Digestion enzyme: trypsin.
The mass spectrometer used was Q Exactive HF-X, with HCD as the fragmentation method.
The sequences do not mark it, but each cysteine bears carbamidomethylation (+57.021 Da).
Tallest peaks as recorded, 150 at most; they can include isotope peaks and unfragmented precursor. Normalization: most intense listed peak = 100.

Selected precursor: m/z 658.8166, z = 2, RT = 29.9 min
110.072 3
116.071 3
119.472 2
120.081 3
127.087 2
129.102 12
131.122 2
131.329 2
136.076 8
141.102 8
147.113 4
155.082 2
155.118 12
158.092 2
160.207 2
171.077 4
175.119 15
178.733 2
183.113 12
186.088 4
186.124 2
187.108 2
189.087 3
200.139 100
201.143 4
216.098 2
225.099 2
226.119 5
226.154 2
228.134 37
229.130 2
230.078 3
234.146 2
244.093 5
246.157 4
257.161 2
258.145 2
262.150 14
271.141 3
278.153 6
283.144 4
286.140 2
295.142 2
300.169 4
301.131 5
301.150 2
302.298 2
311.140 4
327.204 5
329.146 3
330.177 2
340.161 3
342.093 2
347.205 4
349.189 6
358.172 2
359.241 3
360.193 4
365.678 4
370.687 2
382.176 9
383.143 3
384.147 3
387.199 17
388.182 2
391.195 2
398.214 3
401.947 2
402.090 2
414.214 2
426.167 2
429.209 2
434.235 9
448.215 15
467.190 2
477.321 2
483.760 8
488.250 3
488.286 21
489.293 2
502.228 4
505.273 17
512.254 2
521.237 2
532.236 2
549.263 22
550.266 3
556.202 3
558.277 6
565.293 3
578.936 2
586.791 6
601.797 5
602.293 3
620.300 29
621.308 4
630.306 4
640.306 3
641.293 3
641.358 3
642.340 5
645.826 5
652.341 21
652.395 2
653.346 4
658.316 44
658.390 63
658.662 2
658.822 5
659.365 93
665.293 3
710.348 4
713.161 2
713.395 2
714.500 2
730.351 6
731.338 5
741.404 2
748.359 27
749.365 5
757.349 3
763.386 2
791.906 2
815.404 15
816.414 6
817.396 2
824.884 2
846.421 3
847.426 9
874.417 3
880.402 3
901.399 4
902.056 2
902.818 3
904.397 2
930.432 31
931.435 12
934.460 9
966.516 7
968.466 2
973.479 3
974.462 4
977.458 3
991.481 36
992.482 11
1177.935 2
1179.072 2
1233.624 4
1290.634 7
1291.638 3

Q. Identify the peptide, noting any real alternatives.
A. SGK[GG]DYFASTAR, probability 99%

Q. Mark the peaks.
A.
| m/z | ion |
|---|---|
| 175.119 | y1 |
| 246.157 | y2 |
| 347.205 | y3 |
| 434.235 | y4 |
| 505.273 | y5 |
| 652.341 | y6 |
| 815.404 | y7 |
| 930.432 | y8 |
| 586.791 | y9^2+ |
| 387.199 | b3 |
| 502.228 | b4 |
| 665.293 | b5 |
| 158.092 | y1-NH3 |
| 229.130 | y2-NH3 |
| 330.177 | y3-NH3 |
| 488.250 | y5-NH3 |
| 382.176 | YFA internal |
| 426.167 | DYF internal |
| 521.237 | K[GG]DY internal |
| 120.081 | immonium F |
| 136.076 | immonium Y |
| 653.346 | y6 isotope |
| 816.414 | y7 isotope |
| 931.435 | y8 isotope |

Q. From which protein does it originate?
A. Uncharacterized protein (A0A0F7ST13), residues 71 to 81.

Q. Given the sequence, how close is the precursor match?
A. The expected m/z is 658.8151, making the error +2.3 ppm.

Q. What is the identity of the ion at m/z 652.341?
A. m/z 652.341 = y6; the last 6 residues (FASTAR), charge 1+.